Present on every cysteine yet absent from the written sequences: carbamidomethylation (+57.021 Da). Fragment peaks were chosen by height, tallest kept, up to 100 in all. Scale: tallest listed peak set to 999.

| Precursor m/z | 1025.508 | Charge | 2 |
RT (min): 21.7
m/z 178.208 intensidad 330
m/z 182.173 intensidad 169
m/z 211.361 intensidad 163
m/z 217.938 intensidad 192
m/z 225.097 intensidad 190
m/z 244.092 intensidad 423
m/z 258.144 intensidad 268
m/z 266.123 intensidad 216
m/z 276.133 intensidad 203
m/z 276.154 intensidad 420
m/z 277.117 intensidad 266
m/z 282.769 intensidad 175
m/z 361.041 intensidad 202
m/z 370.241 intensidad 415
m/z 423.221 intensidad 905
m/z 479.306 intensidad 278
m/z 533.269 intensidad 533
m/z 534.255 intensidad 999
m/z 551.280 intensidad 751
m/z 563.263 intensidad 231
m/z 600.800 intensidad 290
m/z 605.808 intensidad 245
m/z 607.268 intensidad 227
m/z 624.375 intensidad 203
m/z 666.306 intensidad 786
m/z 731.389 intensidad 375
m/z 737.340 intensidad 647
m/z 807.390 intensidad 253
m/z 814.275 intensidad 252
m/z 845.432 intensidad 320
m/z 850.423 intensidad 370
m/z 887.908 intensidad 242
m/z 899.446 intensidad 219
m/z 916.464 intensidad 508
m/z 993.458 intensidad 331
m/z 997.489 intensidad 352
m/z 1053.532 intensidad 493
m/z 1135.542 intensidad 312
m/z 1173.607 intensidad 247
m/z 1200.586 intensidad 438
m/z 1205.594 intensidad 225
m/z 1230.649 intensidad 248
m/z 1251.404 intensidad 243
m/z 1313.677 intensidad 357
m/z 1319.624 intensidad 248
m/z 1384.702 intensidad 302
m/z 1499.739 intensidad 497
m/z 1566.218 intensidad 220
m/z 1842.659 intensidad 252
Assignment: IKQHSHNAHFLADQFEK, 0.99
PTMs: none | Calculated mass: 2049.0181 Da | Share of listed intensity explained: 71% | Backbone bonds with an ion: 11 of 16 | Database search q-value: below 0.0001 | Protein match: Cystathionine gamma-synthase (Fjoh_2131, A5FI08) | Protein's organism: Flavobacterium johnsoniae | Order not shown by the fragments: I1-Q3, H4-H6, E16-K17
Explained peaks:
mz,ion
225.097,internal HS
244.092,internal DQ
258.144,y2-H2O
266.123,internal QH
276.133,internal QF
276.154,y2
277.117,internal FE
370.241,b3
423.221,y3
533.269,y4-H2O
534.255,y4-NH3
551.280,y4
600.800,b10^2+
666.306,y5
731.389,b6
737.340,y6
845.432,b7
850.423,y7
899.446,b8-NH3
916.464,b8
997.489,y8
1053.532,b9
1200.586,b10
1205.594,y10
1313.677,b11
1319.624,y11
1384.702,b12
1499.739,b13

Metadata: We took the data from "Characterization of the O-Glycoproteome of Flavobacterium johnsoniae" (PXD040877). Species: Flavobacterium johnsoniae UW101. Recorded for this sample: strain: UW101; material: soluble fraction; extract: SDS-PAGE gel bands, trypsin digest. Digested with trypsin. Measured on Orbitrap Fusion Lumos.